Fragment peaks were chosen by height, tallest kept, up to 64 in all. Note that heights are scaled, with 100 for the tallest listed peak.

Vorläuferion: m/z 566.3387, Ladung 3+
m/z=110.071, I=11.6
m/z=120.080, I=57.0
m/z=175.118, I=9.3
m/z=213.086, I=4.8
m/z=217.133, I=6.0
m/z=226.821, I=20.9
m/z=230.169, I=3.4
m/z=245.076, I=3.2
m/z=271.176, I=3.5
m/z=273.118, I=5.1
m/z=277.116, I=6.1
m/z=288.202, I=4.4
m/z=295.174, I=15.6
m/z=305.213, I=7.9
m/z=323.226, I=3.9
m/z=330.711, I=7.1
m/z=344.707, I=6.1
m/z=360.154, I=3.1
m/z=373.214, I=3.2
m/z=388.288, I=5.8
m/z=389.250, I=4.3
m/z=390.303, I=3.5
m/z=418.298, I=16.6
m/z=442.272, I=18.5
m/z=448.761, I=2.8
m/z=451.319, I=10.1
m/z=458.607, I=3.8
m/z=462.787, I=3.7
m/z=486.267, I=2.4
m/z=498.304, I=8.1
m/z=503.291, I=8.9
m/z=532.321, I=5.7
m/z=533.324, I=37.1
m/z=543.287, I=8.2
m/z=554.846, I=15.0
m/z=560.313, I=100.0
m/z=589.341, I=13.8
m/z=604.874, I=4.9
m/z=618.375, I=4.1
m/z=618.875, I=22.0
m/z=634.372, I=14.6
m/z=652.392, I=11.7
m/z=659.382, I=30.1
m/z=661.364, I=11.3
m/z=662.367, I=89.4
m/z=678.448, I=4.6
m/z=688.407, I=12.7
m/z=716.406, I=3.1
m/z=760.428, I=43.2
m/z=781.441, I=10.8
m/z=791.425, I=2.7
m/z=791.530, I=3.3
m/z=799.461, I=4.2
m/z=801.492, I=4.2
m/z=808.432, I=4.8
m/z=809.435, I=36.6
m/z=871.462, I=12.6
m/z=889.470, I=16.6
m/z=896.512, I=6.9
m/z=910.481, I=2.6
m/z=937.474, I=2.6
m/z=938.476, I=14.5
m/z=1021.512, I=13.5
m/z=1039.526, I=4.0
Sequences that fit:
#1 [+304.2071]-HFVIPFSNK[+304.2071] (0.99)
Calculated mass: 1695.9958 Da
Precursor mass error: -0.9 ppm
Share of listed intensity explained: 22%
Backbone bonds with an ion: 7 of 8
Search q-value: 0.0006
Organism: Bdellovibrio bacteriovorus
Neutral mass: 1695.994 Da
Order taken from the database: S7-N8
Fragment matches:
m/z=110.071, I=11.6 "imm. H"
m/z=120.080, I=57.0 "imm. F"
m/z=175.118, I=9.3 "?"
m/z=213.086, I=4.8 "?"
m/z=217.133, I=6.0 "?"
m/z=226.821, I=20.9 "?"
m/z=230.169, I=3.4 "?"
m/z=245.076, I=3.2 "?"
m/z=271.176, I=3.5 "?"
m/z=273.118, I=5.1 "?"
m/z=277.116, I=6.1 "?"
m/z=288.202, I=4.4 "?"
m/z=295.174, I=15.6 "b2++"
m/z=305.213, I=7.9 "intact tag"
m/z=323.226, I=3.9 "?"
m/z=330.711, I=7.1 "?"
m/z=344.707, I=6.1 "b3++"
m/z=360.154, I=3.1 "?"
m/z=373.214, I=3.2 "?"
m/z=388.288, I=5.8 "?"
m/z=389.250, I=4.3 "?"
m/z=390.303, I=3.5 "?"
m/z=418.298, I=16.6 "?"
m/z=442.272, I=18.5 "b1"
m/z=448.761, I=2.8 "y5++"
m/z=451.319, I=10.1 "y1"
m/z=458.607, I=3.8 "?"
m/z=462.787, I=3.7 "?"
m/z=486.267, I=2.4 "?"
m/z=498.304, I=8.1 "?"
m/z=503.291, I=8.9 "?"
m/z=532.321, I=5.7 "?"
m/z=533.324, I=37.1 "?"
m/z=543.287, I=8.2 "?"
m/z=554.846, I=15.0 "?"
m/z=560.313, I=100.0 "?"
m/z=589.341, I=13.8 "b2"
m/z=604.874, I=4.9 "?"
m/z=618.375, I=4.1 "?"
m/z=618.875, I=22.0 "?"
m/z=634.372, I=14.6 "?"
m/z=652.392, I=11.7 "y3"
m/z=659.382, I=30.1 "?"
m/z=661.364, I=11.3 "?"
m/z=662.367, I=89.4 "?"
m/z=678.448, I=4.6 "?"
m/z=688.407, I=12.7 "b3"
m/z=716.406, I=3.1 "?"
m/z=760.428, I=43.2 "?"
m/z=781.441, I=10.8 "?"
m/z=791.425, I=2.7 "?"
m/z=791.530, I=3.3 "?"
m/z=799.461, I=4.2 "y4"
m/z=801.492, I=4.2 "b4"
m/z=808.432, I=4.8 "?"
m/z=809.435, I=36.6 "?"
m/z=871.462, I=12.6 "?"
m/z=889.470, I=16.6 "?"
m/z=896.512, I=6.9 "y5"
m/z=910.481, I=2.6 "?"
m/z=937.474, I=2.6 "?"
m/z=938.476, I=14.5 "?"
m/z=1021.512, I=13.5 "?"
m/z=1039.526, I=4.0 "?"

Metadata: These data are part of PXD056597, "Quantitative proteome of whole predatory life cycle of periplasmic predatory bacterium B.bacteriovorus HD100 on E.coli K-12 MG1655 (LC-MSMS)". Taxonomy: Bdellovibrio bacteriovorus HD100. The sample: strain: HD100 and K-12 MG1655; material: cell pellet; genotype: wild type; medium: Ca/HEPES buffer. The sample was digested using trypsin. The data come from Orbitrap Fusion Lumos.